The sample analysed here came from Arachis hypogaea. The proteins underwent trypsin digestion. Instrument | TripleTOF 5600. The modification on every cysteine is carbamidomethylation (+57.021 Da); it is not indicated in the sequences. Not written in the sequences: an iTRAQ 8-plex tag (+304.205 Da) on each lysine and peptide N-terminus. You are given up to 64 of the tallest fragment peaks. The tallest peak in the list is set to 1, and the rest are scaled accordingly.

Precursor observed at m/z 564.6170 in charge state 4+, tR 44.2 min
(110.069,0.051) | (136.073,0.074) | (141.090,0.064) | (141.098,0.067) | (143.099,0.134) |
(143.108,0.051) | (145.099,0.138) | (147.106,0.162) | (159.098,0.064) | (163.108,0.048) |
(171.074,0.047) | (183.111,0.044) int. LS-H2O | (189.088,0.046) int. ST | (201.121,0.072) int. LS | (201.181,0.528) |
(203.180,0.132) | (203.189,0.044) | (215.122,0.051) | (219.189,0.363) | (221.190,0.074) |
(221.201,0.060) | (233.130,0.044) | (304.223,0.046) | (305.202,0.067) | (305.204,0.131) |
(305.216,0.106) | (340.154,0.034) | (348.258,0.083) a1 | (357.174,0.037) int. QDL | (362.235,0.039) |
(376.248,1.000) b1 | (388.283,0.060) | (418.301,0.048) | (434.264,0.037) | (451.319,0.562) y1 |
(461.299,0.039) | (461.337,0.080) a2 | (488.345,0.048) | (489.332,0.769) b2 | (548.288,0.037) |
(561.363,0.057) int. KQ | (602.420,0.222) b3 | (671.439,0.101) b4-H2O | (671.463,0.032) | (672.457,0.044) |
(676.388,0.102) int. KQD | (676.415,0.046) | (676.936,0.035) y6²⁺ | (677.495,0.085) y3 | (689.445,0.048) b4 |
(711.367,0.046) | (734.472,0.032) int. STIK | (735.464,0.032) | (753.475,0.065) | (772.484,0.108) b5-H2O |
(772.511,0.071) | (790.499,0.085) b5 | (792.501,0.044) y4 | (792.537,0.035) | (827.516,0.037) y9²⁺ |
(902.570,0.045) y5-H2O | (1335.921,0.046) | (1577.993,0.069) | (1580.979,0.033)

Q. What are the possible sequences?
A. AILSTIKQDLLK, secure, 99%

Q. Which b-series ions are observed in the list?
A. b1, b2, b3, b4 and b5.

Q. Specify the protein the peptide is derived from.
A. ATP synthase subunit alpha (atp1, A0A8F2YUP9), residues 470 to 481.

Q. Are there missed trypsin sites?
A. It contains 1, located after K7.

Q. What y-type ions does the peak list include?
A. y1, y3, y4, y6 and y9.